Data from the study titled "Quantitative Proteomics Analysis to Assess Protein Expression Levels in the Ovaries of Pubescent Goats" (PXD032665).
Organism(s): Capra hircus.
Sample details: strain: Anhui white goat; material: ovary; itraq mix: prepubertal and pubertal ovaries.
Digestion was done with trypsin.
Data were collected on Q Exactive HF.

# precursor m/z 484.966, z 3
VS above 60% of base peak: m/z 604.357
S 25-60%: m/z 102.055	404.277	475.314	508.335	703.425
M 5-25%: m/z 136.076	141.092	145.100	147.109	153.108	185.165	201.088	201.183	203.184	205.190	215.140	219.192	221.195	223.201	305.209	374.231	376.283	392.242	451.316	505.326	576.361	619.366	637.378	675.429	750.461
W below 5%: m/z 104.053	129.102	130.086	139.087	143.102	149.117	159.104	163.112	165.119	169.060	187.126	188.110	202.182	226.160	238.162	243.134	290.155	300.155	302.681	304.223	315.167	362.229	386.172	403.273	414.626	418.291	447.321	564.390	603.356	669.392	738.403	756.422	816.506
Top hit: [iTRAQ8plex]-VAEVLEGK[iTRAQ8plex] [confident, 99%]
Molecular formula: C51[13C]14H113N15[15N]2O19
Theoretical neutral mass: 1451.8809 Da
Explained intensity: 61%
Backbone bonds with an ion: 7 of 7
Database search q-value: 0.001
Organism: Capra hircus
Observed mass: 1451.876 Da
Fragment assignments: imm. E 102.055 | y1++ 226.160 | int(LE) 243.134 | int(AEV) 300.155 | whole tag 305.209 | a1 376.283 | b1 404.277 | a2 447.321 | y1 451.316 | b2 475.314 | y2 508.335 | a3 576.361 | b3 604.357 | y3-H2O 619.366 | y3 637.378 | a4 675.429 | b4 703.425 | y4 750.461 | b5 816.506